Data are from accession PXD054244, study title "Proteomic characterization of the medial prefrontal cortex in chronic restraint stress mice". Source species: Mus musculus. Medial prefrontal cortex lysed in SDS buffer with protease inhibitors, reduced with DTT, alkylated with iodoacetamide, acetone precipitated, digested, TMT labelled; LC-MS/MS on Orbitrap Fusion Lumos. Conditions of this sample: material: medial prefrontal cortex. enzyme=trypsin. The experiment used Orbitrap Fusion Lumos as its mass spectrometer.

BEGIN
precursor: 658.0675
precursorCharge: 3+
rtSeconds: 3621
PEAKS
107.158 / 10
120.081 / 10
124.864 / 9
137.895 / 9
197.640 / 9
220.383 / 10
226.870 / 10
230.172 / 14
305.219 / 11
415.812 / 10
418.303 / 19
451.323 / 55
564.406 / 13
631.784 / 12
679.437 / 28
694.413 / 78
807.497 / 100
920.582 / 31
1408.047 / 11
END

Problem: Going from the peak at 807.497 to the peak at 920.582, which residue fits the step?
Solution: The separation is 113.085, consistent with leucine or isoleucine (L/I) at residue mass 113.084.

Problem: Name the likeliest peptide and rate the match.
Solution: (tmtpro)-LFELILMEDIK(tmtpro)
Match probability: 90%

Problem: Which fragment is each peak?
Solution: 120.081 is immonium F | 305.219 is tag ion | 418.303 is b1 | 451.323 is y1 | 564.406 is y2 | 679.437 is y3 | 694.413 is b3 | 807.497 is b4 | 920.582 is b5

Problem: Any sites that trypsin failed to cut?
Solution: No missed cleavages.

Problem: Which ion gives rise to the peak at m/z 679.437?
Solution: That peak, m/z 679.437, is y3: the last 3 residues (DIK), charge 1+.

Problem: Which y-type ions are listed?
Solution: y1, y2 and y3.

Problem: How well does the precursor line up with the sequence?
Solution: Calculation gives m/z 658.0610, hence an error of +9.9 ppm.